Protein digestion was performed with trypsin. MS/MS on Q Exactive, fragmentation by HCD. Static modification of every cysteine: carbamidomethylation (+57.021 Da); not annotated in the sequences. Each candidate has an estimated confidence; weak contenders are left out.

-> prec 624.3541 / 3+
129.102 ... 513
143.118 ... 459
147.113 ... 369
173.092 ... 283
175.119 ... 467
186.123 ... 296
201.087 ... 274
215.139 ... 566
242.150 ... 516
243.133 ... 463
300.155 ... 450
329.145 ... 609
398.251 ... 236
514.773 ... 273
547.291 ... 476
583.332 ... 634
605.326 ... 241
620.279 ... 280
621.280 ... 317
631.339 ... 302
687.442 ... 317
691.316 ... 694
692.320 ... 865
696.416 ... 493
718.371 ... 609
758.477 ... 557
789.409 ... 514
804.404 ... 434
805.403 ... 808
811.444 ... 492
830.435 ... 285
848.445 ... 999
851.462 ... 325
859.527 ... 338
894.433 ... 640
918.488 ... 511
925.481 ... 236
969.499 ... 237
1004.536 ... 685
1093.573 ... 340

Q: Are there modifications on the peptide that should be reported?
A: None to report.

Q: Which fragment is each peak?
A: 147.113 -> y1 | 687.442 -> y6 | 758.477 -> y7 | 859.527 -> y8 | 398.251 -> b3 | 583.332 -> b5 | 696.416 -> b6 | 811.444 -> b7 | 925.481 -> b8 | 129.102 -> y1-H2O

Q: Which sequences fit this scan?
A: RLQQGIDNSTANSILIK
Confidence in the match: 0.90
Other possibilities: none in contention
Apparently also in the isolation window: AEQLLACGLDR (2+, m/z 623.32): 175.119 -> y1 | 201.087 -> b2 | 329.145 -> b3 | 620.279 -> y5 | 691.316 -> y6 | 804.404 -> y7